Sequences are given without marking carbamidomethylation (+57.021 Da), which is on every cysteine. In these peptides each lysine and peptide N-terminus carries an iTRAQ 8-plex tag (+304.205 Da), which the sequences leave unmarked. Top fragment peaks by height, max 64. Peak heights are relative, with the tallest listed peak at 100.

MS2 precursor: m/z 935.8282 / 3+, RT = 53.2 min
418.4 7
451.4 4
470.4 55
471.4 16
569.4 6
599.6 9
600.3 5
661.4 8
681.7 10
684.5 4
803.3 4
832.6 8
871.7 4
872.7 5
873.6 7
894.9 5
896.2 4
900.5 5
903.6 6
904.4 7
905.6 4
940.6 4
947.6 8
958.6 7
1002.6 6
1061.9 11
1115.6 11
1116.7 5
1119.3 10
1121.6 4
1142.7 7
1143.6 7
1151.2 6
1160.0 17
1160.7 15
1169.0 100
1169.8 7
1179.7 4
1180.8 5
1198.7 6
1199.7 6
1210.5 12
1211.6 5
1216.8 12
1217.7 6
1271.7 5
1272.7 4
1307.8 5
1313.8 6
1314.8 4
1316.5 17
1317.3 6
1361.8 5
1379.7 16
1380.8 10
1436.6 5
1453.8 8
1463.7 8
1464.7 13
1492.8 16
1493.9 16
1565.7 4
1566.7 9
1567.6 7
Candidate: QAQLQELTYLNGGSENADVPVVR
Match confidence: very strong
Chemical formula: C114[13C]7H197N34[15N]O41; Calculated mass: 2804.4611 Da; Source protein: KH domain-containing, RNA-binding, signal transduction-associated protein 3 (Khdrbs3, Q9JLP1); Protein positions: 165-187; Neutral mass: 2804.463 Da; Order taken from the database: Q1-Q5, G13-S14, E15-A17, P20-V22
Fragment assignments: 470.4 -> y4, 471.4 -> y4 iso1, 569.4 -> y5, 600.3 -> y12²⁺, 684.5 -> y6, 832.6 -> b12²⁺, 873.6 -> b5, 904.4 -> b14²⁺, 1002.6 -> b6, 1061.9 -> b17²⁺, 1115.6 -> b7, 1116.7 -> b7 iso1, 1119.3 -> b18²⁺, 1169.0 -> b19²⁺, 1198.7 -> b8-H2O, 1216.8 -> b8, 1217.7 -> b8 iso1, 1313.8 -> y13, 1314.8 -> y13 iso1, 1316.5 -> b22²⁺, 1361.8 -> b9-H2O, 1379.7 -> b9, 1380.8 -> b9 iso1, 1492.8 -> b10, 1493.9 -> b10 iso1

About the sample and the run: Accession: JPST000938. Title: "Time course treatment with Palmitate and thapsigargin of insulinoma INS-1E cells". The biological material was derived from Rattus rattus. Recorded for this sample: material: INS-1E insulinoma cells; strain: INS-1E. The protease here was trypsin. Instrument: LTQ Orbitrap Velos, CID. Fragment masses are of low resolution, good to about 0.5 m/z.